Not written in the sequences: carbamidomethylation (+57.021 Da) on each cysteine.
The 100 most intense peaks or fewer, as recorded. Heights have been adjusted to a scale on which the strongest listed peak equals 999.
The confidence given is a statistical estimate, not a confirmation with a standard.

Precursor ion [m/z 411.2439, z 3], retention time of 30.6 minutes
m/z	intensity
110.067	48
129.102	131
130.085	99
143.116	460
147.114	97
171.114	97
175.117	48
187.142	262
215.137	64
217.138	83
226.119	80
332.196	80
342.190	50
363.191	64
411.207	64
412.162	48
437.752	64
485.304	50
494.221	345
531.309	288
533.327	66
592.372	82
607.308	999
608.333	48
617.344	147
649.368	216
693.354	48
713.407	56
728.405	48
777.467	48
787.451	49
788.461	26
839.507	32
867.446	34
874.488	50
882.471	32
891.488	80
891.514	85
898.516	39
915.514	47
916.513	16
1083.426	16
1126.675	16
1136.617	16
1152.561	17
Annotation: 147.11 y1 +K | 332.20 y3 +GQ | 649.37 y6 +GFI | 777.47 y7 +K | 891.51 y8 +N | 531.31 y10++ +GL | 171.11 b2 +GL | 787.45 b8 | 129.10 y1-H2O | 130.09 y1-NH3 | 874.49 y8-NH3 | 437.75 y8-NH3++ | 143.12 a2 | 788.46 b8 isotope
Possible identities:
1. GLGLNKGFIGQK	secure, 99%
Mass error: +1.1 ppm
Explained intensity: 37%
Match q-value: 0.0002
Stretches of unproven order: G1-L2, G3-L4, G7-F8, G10-Q11

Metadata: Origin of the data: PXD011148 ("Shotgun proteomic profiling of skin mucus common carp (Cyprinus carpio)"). The analysed material came from Cyprinus carpio. Recorded for this sample: material: skin mucus; treatment: non-exposed control; group: non-exposed control. For digestion, trypsin was used. These spectra were measured on TripleTOF 5600.